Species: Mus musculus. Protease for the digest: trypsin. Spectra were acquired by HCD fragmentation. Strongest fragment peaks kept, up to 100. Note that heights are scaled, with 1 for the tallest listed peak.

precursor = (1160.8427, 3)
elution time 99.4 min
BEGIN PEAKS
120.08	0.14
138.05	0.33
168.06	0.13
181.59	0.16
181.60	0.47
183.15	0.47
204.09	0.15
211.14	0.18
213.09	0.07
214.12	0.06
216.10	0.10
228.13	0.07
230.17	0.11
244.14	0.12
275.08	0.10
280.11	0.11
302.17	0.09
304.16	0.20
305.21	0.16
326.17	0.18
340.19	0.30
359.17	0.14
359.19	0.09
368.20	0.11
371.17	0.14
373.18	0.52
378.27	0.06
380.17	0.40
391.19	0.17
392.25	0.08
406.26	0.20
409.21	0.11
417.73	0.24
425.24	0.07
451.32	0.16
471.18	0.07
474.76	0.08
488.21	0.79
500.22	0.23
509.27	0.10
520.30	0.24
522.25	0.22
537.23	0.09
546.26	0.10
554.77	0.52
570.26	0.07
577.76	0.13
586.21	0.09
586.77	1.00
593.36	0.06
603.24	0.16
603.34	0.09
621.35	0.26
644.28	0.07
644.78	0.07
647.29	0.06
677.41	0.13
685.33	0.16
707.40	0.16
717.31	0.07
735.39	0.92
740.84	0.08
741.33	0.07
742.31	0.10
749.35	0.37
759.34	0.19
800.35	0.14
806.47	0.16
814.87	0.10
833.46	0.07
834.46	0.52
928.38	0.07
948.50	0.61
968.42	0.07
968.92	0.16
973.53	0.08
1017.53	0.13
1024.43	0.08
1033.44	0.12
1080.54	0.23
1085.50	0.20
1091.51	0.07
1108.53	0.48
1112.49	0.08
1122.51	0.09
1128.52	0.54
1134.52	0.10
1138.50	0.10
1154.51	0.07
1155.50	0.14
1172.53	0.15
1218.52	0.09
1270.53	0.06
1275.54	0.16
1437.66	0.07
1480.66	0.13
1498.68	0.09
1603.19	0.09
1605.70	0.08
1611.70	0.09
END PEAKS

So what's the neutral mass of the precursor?
With 1.00728 as the proton mass, (m/z − 1.00728) × 3 = 3479.506 Da.

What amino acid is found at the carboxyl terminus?
E, glutamate.

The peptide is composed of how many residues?
Length: 26 residues.

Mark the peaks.
imm. F	120.08
internal PI-CO	183.15
internal PI	211.14
internal NV	214.12
internal NT	216.10
internal VQ	228.13
internal NC[Carbamidomethyl]	275.08
y2	304.16
intact tag	305.21
internal PLD	326.17
internal PIE	340.19
internal C[Carbamidomethyl]PI	371.17
y3-H3PO4	373.18
a1	378.27
y6-H3PO4++	380.17
b1	406.26
internal PLDV	425.24
y4-H3PO4	488.21
internal C[Carbamidomethyl]PIE	500.22
b2	520.30
y9-H3PO4++	537.23
y10-H3PO4++	586.77
a3	593.36
y5-H3PO4	603.24
b3-H2O	603.34
b3	621.35
y11-H3PO4++	644.28
y11-H3PO4++ 13C	644.78
internal PIEC[Carbamidomethyl]F	647.29
a4	707.40
b4	735.39
y13-H3PO4++	749.35
y6-H3PO4	759.34
a5	806.47
y14-H3PO4++	814.87
b5	834.46
y15-H2O++	928.38
b6	948.50
y16-H3PO4++	968.42
a7	1080.54
b7-NH3	1091.51
b7	1108.53
y10-H3PO4	1172.53

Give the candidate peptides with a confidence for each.
[TMTpro]-TNTNVNC[Carbamidomethyl]PIEC[Carbamidomethyl]FMPLDVQADRDDS[Phospho]RE
Confidence: 0.99

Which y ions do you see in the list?
y2.

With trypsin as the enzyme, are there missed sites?
2, namely after R21 and R25.

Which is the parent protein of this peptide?
Fibronectin (Fn1, P11276), residues 2452 to 2477.